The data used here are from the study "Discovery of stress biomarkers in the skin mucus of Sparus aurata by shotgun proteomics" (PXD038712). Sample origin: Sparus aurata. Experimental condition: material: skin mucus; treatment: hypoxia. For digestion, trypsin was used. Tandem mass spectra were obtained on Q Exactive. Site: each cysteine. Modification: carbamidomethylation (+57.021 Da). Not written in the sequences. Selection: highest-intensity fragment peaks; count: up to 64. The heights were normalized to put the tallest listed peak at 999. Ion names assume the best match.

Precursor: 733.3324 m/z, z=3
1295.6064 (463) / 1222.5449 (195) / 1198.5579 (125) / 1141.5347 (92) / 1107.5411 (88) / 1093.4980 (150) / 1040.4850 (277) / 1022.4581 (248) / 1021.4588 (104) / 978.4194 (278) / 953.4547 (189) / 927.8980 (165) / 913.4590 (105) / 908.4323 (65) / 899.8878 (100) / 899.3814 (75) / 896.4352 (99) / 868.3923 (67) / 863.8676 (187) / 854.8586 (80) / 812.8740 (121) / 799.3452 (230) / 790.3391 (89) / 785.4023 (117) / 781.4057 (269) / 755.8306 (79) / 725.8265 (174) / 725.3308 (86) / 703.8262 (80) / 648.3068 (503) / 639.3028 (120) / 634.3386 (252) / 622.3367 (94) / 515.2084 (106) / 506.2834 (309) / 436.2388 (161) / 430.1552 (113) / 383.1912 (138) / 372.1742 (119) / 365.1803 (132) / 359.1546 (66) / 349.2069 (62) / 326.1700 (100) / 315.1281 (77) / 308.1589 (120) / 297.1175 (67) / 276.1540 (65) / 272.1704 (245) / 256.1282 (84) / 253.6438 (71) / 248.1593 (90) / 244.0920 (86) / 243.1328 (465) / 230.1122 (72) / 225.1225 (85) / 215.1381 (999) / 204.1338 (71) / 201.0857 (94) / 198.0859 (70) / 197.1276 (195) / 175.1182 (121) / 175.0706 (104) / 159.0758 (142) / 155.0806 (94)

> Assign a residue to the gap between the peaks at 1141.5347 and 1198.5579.
Measured gap 57.0232 versus residue mass 57.0215: a match to glycine (G).

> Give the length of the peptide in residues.
The peptide has 22 residues.

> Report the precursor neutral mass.
It is 2196.975 Da, since (m/z − 1.00728) × 3 gives that value.

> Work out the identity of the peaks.
175.0706 [b2] | 175.1182 [y1] | 253.6438 [y4^2+] | 256.1282 [internal PGT] | 272.1704 [y2] | 506.2834 [y4] | 515.2084 [internal PGTSGD] | 634.3386 [y6] | 639.3028 [y13-H2O^2+] | 648.3068 [y13^2+] | 703.8262 [y14-NH3^2+] | 781.4057 [y7] | 812.8740 [y17^2+] | 868.3923 [y18-NH3^2+] | 896.4352 [y8] | 953.4547 [y9] | 1040.4850 [y10] | 1141.5347 [y11] | 1198.5579 [y12] | 1295.6064 [y13]

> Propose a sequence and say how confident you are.
SSRDQGGSQPGTSGDFGAPHPR
Conf.: 90%
Lower-ranked matches: none in contention

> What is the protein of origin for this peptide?
Insulin-like growth factor 2 mRNA binding protein 2a (IGF2BP2, A0A671Z1L5), residues 174 to 195.